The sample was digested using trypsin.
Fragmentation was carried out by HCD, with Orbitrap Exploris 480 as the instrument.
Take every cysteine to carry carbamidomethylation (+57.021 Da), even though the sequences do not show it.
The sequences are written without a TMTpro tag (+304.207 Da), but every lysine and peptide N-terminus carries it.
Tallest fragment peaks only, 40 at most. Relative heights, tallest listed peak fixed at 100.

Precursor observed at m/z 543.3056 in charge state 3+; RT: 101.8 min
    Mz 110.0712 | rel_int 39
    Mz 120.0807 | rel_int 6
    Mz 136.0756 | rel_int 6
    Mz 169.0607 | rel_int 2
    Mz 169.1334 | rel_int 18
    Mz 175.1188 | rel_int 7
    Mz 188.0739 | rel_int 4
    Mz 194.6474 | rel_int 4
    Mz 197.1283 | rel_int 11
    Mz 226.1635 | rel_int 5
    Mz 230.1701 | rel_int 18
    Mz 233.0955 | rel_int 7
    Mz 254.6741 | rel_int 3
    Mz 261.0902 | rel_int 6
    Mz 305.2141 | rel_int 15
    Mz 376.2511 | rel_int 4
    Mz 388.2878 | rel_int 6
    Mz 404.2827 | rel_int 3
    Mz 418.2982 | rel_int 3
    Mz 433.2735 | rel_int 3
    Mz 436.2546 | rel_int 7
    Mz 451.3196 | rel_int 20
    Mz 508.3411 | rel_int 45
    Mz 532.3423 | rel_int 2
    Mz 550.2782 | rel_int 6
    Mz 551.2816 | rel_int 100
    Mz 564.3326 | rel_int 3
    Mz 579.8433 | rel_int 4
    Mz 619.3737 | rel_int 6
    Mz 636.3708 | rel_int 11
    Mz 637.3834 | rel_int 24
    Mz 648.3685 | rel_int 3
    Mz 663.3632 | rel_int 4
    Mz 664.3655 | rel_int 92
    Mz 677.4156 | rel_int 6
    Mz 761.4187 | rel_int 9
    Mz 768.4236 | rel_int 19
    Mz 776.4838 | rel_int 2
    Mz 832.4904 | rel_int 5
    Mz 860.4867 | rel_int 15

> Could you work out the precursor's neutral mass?
Subtract 1.00728 from the m/z and multiply the result by 3: 1626.895 Da.

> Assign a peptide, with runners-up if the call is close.
MDIPVMEGK
Estimated confidence: very strong
Also possible: none in contention

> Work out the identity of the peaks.
b(2) 551.2816, b(3) 664.3655, y(2) 508.3411, y(3) 637.3834, y(1) 451.3196, y(4) 768.4236, internal PV-CO 169.1334, intact tag 305.2141, b(5) 860.4867, internal PV 197.1283, a(3) 636.3708, b(4) 761.4187, b(1) 436.2546, internal ME-CO 233.0955, internal ME 261.0902, y(3)-H2O 619.3737, y(1)++ 226.1635, a(5) 832.4904, y(2)++ 254.6741

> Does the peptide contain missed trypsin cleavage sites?
Missed sites: 0.